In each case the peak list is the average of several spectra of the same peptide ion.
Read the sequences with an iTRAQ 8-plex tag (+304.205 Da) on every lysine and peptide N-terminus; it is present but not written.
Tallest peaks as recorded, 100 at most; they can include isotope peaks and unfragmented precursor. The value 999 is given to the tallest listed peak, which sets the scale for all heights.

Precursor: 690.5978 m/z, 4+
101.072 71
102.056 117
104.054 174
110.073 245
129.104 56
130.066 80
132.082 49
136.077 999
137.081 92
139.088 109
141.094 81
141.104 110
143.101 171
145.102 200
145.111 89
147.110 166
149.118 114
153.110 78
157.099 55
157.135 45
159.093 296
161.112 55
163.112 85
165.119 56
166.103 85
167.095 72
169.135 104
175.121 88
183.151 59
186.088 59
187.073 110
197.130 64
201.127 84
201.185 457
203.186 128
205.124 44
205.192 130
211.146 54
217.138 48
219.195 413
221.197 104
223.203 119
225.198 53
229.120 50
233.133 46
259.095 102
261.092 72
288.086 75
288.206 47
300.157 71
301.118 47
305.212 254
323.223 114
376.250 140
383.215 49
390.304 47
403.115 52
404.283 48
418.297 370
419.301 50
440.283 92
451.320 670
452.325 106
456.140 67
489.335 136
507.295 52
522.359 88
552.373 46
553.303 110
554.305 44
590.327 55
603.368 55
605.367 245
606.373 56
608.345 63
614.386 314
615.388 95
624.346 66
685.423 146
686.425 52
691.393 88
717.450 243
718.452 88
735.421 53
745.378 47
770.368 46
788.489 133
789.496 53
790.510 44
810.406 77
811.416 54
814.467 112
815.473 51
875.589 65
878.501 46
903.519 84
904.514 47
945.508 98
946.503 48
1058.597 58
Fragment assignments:
102.056 imm(E)
104.054 imm(M)
136.077 imm(Y)
137.081 imm(Y) isotope
288.086 N[Deamidated]N[Deamidated]G internal
300.157 ADI internal
301.118 DAN internal
305.212 tag ion
390.304 a1+
403.115 N[Deamidated]N[Deamidated]GD internal
418.297 b1+
419.301 b1+ isotope
451.320 y1+
452.325 y1+ isotope
489.335 b2+
614.386 y2+
615.388 y2+ isotope
685.423 y3+
686.425 y3+ isotope
717.450 b4+
718.452 b4+ isotope
788.489 b5+
789.496 b5+ isotope
790.510 b5+ 2nd isotope
814.467 y4+
815.473 y4+ isotope
903.519 b6+
904.514 b6+ isotope
945.508 y5+
946.503 y5+ isotope
1058.597 y6+
Peptide call: IADIAN[Deamidated]N[Deamidated]GDANYYLMEAYK 0.70; IADIANN[Deamidated]GDAN[Deamidated]YYLMEAYK 0.15; IADIAN[Deamidated]NGDAN[Deamidated]YYLMEAYK 0.10
These differ only in where the modification sits.

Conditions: Material from Escherichia coli was analysed. Fragmentation | HCD.